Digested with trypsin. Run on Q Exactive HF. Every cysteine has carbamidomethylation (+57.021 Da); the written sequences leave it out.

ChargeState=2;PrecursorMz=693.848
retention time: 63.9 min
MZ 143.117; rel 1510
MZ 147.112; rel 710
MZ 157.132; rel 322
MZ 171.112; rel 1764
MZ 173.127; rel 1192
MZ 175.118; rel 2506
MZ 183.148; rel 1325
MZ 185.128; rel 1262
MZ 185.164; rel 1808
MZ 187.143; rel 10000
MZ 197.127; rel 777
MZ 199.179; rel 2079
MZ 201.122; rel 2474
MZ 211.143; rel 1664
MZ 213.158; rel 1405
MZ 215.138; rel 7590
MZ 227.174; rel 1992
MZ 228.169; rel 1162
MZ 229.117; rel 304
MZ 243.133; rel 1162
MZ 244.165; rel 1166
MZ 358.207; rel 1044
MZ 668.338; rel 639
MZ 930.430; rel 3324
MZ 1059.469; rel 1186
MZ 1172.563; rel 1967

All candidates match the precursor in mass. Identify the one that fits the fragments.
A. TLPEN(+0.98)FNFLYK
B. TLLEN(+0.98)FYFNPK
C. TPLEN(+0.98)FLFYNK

B, peptide TLLEN(+0.98)FYFNPK. For the b and y ions, the match counts are 3 for A, 8 for B and 1 for C.

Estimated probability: 0.95
Fragment annotation:
147.112,y1
187.143,a2
197.127,b2-H2O
199.179,int LL-CO
215.138,b2
227.174,int LL
243.133,int LE
244.165,y2
358.207,y3
668.338,y5
930.430,y7
1059.469,y8
1172.563,y9